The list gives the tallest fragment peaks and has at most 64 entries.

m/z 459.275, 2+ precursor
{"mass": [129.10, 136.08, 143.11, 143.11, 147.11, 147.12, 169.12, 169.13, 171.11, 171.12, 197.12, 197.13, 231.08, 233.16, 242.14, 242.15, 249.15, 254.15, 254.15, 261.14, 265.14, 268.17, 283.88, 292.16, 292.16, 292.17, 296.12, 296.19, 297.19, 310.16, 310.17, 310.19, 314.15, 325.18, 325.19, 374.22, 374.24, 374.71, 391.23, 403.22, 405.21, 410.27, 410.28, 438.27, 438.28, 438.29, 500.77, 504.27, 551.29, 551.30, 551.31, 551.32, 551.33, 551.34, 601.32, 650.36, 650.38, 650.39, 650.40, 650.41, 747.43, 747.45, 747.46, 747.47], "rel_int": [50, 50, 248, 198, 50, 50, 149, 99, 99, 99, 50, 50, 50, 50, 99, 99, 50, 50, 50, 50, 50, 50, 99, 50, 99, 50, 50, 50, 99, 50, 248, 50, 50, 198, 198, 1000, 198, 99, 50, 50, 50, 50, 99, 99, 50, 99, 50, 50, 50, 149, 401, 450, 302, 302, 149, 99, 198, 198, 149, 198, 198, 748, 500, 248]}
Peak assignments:
m/z 310.17: y_2
m/z 551.32: y_5
m/z 650.39: y_6
m/z 747.45: y_7
m/z 374.22: y_7(2+)
m/z 171.11: b_2
m/z 268.17: b_3
m/z 129.10: y_1-H2O
m/z 242.15: GAI internal
m/z 254.15: PVG internal
m/z 325.18: PVGA internal
m/z 438.27: PVGAI internal
m/z 136.08: Y immonium
Candidates, best first:
1) GLPVGAIYK, 0.90
Modified residues: none; Chemical formula: C44H72N10O11; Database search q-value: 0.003; Protein's organism: Chlamydomonas reinhardtii; Precursor neutral mass: 916.535 Da; Stretches of unproven order: G1-L2, G5-I7, Y8-K9

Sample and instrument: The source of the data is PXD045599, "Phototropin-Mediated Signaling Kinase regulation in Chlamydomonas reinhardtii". Sample: Chlamydomonas reinhardtii. The protein sample was treated with trypsin for digestion. MS used: TripleTOF 5600.